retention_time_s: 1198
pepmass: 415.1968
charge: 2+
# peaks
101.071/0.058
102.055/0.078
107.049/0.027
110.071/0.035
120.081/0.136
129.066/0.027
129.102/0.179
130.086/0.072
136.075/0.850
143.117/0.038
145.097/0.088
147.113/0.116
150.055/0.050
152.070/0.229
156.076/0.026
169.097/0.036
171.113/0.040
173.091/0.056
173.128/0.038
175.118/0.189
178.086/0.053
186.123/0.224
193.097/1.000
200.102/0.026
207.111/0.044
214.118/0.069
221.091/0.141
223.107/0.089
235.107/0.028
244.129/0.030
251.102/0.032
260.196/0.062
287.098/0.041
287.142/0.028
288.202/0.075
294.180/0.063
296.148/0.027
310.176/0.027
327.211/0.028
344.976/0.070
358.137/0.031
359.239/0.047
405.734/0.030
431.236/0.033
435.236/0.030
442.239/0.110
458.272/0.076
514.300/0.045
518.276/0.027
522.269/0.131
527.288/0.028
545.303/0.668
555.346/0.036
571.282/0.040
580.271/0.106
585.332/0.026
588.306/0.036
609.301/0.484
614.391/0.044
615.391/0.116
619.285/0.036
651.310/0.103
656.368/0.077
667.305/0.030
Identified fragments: {"y1": 175.118, "y2": 288.202, "y3": 435.236, "y4": 522.269, "y5": 609.301, "b2": 221.091, "y4-CH4SO": 458.272, "y5-CH4SO": 545.303, "y5-H2O++": 296.148, "a2": 193.097, "YS-CO internal": 223.107, "YS internal": 251.102, "immonium Y": 136.075}
Proposed peptides: {"GYSSM[Oxidation]IR": 0.98}
Molecular formula: C34H56N10O12S; Calculated monoisotopic mass: 828.3800 Da; Mass error: -1.1 ppm; Precursor neutral mass: 828.379 Da
Another precursor seems to contribute: TAAAPIER [z=2] - b2 173.091, b3 244.129, y4 514.300, y5 585.332, y6 656.368

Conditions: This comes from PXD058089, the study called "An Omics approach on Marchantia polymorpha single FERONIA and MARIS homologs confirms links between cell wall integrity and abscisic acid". This one is from Marchantia polymorpha. Experimental condition: run type: fraction series; material: thallus with rhizoids; pooled conditions: Tak-1, Tak-2, Mpfer-1, Mpmri-1; extract: strong cation exchange fractionation; fraction: SCX fraction 7. Digestion protease: trypsin. Instrument: Q Exactive Plus, HCD.